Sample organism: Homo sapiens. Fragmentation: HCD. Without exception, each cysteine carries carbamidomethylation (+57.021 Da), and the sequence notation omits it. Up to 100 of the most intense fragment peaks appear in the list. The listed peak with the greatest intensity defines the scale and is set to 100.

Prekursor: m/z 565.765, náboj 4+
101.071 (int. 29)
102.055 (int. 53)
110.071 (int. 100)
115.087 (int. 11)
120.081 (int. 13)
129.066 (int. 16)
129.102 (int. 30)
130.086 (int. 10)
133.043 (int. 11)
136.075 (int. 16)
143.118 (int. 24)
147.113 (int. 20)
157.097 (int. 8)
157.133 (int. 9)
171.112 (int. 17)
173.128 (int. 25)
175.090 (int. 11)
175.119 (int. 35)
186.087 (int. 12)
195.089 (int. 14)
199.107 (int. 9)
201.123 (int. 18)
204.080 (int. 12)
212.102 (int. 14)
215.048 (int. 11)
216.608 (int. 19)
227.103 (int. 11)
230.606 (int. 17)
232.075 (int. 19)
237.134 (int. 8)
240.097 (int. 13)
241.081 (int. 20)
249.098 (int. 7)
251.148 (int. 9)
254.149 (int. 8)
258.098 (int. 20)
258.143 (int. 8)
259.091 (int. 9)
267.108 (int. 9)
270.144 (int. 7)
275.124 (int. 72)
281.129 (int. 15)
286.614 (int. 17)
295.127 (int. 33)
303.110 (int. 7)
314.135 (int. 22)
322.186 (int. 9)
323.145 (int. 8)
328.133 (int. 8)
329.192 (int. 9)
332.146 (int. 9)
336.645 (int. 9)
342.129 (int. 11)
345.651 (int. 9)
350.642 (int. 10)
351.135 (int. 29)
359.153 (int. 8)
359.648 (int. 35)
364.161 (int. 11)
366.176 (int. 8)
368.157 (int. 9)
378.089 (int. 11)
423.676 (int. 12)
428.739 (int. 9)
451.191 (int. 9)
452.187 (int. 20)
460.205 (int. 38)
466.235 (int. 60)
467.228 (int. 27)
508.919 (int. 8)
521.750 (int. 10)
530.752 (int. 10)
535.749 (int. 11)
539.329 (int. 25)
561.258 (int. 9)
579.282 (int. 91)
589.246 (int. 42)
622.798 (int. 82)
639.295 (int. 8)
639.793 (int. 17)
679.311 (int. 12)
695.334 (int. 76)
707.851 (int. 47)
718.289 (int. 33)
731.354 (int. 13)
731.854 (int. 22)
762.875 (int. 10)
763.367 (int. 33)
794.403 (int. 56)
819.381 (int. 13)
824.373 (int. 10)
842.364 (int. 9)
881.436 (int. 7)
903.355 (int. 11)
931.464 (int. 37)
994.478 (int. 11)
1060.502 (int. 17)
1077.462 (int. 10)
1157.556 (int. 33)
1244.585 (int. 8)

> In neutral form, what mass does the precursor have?
The value is 2259.031 Da, the product of (m/z − 1.00728) and 4.

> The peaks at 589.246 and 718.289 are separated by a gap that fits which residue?
The two peaks differ by 129.043; this matches glutamate (E), residue mass 129.043.

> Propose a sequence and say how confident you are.
HHGQEEQGLSPEHVEVYER [0.99]

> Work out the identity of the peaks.
immonium Q (101.071), immonium E (102.055), immonium H (110.071), immonium Y (136.075), internal GL-CO (143.118), internal GL (171.112), internal LS-CO (173.128), y1 (175.119), internal GQ (186.087), internal HG (195.089), internal PE-CO (199.107), internal LS (201.123), internal PE (227.103), b4²⁺ (230.606), internal HV (237.134), internal EE-H2O (241.081), internal EH-H2O (249.098), internal GLS (258.143), internal EE (259.091), internal EH (267.108), b2 (275.124), b5-NH3²⁺ (286.614), b5²⁺ (295.127), b3-H2O (314.135), internal HGQ (323.145), b3 (332.146), b6-H2O²⁺ (350.642), b6-NH3²⁺ (351.135), b6²⁺ (359.648), internal PEH (364.161), internal EHV (366.176), b7²⁺ (423.676), internal SPEH (451.191), b8²⁺ (452.187), b4 (460.205), y7²⁺ (466.235), y3 (467.228), y8-H2O²⁺ (521.750), y8²⁺ (530.752), precursor-H2O⁴⁺ (561.258), y9²⁺ (579.282), b5 (589.246), y10²⁺ (622.798), y5 (695.334), y12²⁺ (707.851), b6 (718.289), y13-H2O²⁺ (762.875), y13-NH3²⁺ (763.367), y6 (794.403), y7 (931.464), y8 (1060.502), y9 (1157.556), y10 (1244.585)

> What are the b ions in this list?
b2, b3, b4, b5, b6, b7 and b8.

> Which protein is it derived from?
Protamine-2 (PRM2, P04554), residues 28 to 46.